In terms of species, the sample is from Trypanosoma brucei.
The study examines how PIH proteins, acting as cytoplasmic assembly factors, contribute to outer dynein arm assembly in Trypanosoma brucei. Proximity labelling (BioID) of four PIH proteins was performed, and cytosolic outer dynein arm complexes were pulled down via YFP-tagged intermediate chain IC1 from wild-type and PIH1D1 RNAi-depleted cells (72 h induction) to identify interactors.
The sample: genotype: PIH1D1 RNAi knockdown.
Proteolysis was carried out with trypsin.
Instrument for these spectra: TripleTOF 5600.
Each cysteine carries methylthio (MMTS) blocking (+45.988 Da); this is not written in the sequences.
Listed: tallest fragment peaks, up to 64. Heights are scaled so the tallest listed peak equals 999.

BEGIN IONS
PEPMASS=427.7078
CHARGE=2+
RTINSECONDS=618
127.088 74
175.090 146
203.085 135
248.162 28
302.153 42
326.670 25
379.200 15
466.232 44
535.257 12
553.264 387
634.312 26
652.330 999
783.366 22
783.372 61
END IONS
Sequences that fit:
* AMVSSMTK - confident
Chemical formula: C34H63N9O12S2
Theoretical neutral mass: 853.4038 Da
Error: -3.2 ppm
Bonds covered: 6 of 7
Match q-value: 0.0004
Protein match: Dihydrolipoamide acetyltransferase component of pyruvate dehydrogenase complex (Tb05.45E22.630, Q57Z16)
Position in protein: 212-219
Residues whose order the peaks leave open: T7-K8
Fragment ions: 248.162 [y2+] | 379.200 [y3+] | 466.232 [y4+] | 553.264 [y5+] | 652.330 [y6+] | 326.670 [y6++] | 783.372 [y7+] | 203.085 [b2+] | 302.153 [b3+] | 535.257 [y5-H2O+] | 175.090 [a2+]